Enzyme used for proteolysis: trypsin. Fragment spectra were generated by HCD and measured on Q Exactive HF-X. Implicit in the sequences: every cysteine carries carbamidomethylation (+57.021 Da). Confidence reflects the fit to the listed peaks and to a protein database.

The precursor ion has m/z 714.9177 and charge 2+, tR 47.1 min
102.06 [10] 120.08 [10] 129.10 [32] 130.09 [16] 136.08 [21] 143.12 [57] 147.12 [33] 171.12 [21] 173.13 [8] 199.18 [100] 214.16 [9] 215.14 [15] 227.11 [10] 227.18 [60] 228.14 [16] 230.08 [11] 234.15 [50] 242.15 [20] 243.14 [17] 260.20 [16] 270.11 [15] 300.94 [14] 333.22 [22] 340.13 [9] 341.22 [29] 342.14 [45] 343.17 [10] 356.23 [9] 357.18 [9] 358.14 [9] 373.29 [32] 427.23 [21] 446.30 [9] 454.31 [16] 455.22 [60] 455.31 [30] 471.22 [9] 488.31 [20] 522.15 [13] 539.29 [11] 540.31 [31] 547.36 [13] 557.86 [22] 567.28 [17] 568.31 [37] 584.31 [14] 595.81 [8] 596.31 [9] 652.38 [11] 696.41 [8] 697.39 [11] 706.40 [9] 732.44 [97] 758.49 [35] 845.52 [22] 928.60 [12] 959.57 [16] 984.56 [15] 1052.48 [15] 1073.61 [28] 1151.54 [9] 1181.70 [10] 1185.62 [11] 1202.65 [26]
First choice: LLENNIGQTLVSK
Est. probability: 0.99
Formula: C62H109N17O21
Precursor mass error: +15.7 ppm
Intensity explained: 42%
Backbone bonds with an ion: 10 of 12
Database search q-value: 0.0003
Assignments: 147.12 is y1 +K | 234.15 is y2 +S | 333.22 is y3 +V | 446.30 is y4 +L | 547.36 is y5 +T | 732.44 is y7 +GQ | 845.52 is y8 +I | 959.57 is y9 +N | 1073.61 is y10 +N | 1202.65 is y11 +E | 227.18 is b2 +LL | 356.23 is b3 +E | 584.31 is b5 +NN | 129.10 is y1-H2O | 130.09 is y1-NH3 | 1185.62 is y11-NH3 | 567.28 is b5-NH3 | 199.18 is a2 | 357.18 is int. LEN | 102.06 is immonium E